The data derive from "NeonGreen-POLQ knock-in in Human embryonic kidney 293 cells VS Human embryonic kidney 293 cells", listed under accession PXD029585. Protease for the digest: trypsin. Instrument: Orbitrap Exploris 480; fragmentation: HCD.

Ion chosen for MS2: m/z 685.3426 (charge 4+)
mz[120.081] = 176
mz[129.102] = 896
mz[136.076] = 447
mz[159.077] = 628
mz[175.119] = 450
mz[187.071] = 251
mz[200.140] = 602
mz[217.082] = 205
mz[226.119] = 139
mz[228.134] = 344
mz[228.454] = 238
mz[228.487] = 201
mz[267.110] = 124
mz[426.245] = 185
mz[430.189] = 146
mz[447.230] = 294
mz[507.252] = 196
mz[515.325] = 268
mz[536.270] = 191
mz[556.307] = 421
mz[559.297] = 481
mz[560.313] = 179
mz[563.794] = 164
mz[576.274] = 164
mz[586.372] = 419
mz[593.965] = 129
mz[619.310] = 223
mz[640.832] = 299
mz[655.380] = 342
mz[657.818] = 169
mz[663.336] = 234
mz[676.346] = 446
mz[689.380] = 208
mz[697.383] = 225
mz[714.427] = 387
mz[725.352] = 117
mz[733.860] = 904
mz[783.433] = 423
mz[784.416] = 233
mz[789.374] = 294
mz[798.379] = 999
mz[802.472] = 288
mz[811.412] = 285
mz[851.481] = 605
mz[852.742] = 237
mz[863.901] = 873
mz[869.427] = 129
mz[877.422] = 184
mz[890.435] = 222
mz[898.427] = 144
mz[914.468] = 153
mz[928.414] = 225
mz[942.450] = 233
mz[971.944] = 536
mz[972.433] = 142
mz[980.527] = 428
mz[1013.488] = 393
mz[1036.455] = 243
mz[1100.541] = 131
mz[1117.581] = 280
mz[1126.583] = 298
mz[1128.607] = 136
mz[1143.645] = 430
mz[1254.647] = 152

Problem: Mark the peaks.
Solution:
b15-NH3++	798.379
b14-H2O++	733.860
y1	175.119
b7	783.433
b5	556.307
y9	1013.488
b6	655.380
y10	1126.583
y4	447.230
y7	811.412
y12++	663.336
y8	942.450
y6	697.383
y11-NH3++	619.310
b17-NH3++	890.435
y9++	507.252
y16++	877.422
y5	560.313
y10++	563.794
b8	914.468
y11	1254.647
b10	1100.541

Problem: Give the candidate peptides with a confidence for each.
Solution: KENALVQMADANQAQLAMNHLSGQR 0.99

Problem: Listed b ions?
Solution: b5, b6, b7, b8 and b10.